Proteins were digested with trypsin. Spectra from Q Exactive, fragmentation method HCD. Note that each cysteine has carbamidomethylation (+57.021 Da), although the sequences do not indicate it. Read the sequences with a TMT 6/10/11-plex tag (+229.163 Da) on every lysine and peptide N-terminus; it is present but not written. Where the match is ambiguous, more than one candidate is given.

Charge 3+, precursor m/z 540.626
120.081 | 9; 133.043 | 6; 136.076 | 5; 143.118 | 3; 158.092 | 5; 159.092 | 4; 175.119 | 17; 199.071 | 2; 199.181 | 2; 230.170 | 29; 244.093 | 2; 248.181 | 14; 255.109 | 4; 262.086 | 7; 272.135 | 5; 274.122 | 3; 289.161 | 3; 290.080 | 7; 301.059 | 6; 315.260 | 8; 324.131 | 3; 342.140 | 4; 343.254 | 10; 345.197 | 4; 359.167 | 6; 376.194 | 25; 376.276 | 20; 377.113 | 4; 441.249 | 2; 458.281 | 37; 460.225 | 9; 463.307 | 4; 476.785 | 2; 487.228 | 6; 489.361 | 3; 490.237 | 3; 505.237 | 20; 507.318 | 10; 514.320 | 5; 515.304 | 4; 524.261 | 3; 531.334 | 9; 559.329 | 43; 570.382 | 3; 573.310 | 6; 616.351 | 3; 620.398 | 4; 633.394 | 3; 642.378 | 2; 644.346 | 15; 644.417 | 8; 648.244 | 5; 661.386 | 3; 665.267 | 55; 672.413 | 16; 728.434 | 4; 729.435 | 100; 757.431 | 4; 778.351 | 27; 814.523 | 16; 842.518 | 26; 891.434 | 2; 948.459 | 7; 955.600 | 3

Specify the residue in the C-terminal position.
R, that is, arginine.

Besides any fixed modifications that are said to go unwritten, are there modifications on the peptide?
None.

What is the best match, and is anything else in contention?
IDTLGLLCESNR
Confidence: 99%

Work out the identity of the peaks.
133.043,imm(C(cam))
158.092,y1-NH3
175.119,y1
230.170,intact tag
262.086,int CE-CO
272.135,y2-NH3
274.122,int LC
289.161,y2
290.080,int CE
315.260,a1
324.131,y5-H2O(2+)
343.254,b1
359.167,y3-NH3
376.194,y3
377.113,int CES
458.281,b2
487.228,y4-H2O
505.237,y4
531.334,a3
559.329,b3
644.417,a4
648.244,y5-NH3
665.267,y5
672.413,b4
729.435,b5
778.351,y6
814.523,a6
842.518,b6
891.434,y7
948.459,y8
955.600,b7

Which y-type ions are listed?
y1, y2, y3, y4, y5, y6, y7 and y8.

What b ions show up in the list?
b1, b2, b3, b4, b5, b6 and b7.

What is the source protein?
tRNA (32-2'-O)-methyltransferase regulator THADA (THADA, Q6YHU6), residues 639 to 650.